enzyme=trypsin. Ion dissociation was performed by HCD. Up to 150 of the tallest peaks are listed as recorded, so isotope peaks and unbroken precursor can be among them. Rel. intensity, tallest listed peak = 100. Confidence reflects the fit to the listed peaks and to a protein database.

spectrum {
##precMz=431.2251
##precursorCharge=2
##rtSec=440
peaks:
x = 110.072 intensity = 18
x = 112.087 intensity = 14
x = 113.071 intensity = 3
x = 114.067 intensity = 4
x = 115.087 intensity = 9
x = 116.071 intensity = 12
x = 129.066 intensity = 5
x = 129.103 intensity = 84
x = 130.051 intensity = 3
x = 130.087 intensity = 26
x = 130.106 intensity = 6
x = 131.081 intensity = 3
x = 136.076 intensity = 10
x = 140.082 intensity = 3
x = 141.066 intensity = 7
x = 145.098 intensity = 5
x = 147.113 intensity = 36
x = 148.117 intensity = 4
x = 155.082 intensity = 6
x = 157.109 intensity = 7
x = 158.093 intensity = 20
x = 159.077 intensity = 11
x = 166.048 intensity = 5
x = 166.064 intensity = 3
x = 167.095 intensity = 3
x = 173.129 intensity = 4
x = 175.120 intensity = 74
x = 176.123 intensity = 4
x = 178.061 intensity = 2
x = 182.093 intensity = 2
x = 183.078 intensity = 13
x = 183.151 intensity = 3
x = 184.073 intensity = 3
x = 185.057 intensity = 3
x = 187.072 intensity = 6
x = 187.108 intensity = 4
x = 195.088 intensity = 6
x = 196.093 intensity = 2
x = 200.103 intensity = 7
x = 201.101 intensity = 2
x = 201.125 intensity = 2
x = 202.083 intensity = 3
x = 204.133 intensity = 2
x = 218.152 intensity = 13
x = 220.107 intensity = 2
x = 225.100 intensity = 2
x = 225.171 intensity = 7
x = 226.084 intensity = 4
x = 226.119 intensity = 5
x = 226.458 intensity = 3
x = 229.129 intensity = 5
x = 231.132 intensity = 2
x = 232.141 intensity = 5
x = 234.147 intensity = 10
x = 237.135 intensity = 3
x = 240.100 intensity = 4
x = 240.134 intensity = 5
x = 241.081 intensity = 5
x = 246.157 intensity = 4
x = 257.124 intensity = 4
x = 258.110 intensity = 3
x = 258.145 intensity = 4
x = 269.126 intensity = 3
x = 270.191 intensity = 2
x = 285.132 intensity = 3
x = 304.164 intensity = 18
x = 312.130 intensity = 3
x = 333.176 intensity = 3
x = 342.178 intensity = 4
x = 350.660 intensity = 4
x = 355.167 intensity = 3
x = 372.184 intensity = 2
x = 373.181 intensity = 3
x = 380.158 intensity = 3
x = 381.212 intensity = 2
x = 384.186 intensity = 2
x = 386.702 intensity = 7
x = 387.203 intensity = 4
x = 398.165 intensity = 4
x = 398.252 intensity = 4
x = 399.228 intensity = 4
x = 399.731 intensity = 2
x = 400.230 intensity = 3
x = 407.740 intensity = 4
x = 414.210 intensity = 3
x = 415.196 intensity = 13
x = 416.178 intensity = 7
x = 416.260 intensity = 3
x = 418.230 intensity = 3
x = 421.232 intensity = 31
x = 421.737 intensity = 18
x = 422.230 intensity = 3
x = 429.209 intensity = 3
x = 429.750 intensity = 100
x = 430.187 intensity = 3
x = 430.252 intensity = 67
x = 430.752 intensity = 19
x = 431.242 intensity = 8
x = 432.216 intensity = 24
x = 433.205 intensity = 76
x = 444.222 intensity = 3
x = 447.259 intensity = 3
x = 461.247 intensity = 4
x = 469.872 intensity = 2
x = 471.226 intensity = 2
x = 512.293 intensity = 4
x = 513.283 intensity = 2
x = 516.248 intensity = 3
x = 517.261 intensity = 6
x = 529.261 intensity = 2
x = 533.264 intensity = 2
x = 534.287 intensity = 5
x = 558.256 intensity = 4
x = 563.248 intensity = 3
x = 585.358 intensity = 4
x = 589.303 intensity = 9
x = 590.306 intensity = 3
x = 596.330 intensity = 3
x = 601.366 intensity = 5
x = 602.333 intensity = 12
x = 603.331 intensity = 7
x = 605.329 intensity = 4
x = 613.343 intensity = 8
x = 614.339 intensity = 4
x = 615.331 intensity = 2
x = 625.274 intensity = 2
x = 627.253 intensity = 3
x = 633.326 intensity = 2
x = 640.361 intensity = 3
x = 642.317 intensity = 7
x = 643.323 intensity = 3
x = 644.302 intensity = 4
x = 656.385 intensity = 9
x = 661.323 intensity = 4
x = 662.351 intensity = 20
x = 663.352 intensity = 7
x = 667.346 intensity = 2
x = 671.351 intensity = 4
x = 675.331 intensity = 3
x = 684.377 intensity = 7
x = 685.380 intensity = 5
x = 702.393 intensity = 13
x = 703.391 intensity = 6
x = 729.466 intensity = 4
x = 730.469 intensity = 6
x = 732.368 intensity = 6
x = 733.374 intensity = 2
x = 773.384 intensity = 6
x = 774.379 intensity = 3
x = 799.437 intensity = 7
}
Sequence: AQGASNVSK (98%)
Mods: none; Elemental formula: C34H60N12O14; Calculated mass: 860.4352 Da; Precursor mass error: +0.5 ppm; Share of listed intensity explained: 22%; Cleavages seen: 6 of 8; Residues whose order the peaks leave open: A1-Q2, N6-V7
What each peak is: 129.103 (y1-H2O+) | 130.087 (y1-NH3+) | 130.106 (y1-H2O+ isotope) | 147.113 (y1+) | 148.117 (y1+ isotope) | 182.093 (b2-H2O+) | 183.078 (b2-NH3+) | 200.103 (b2+) | 229.129 (a3+) | 234.147 (y2+) | 240.100 (b3-NH3+) | 257.124 (b3+) | 386.702 (y8-H2O++) | 387.203 (a5+) | 398.165 (b5-NH3+) | 415.196 (b5+) | 447.259 (y4+) | 517.261 (y5-NH3+) | 534.287 (y5+) | 605.329 (y6+) | 662.351 (y7+) | 663.352 (y7+ isotope) | 773.384 (y8-NH3+)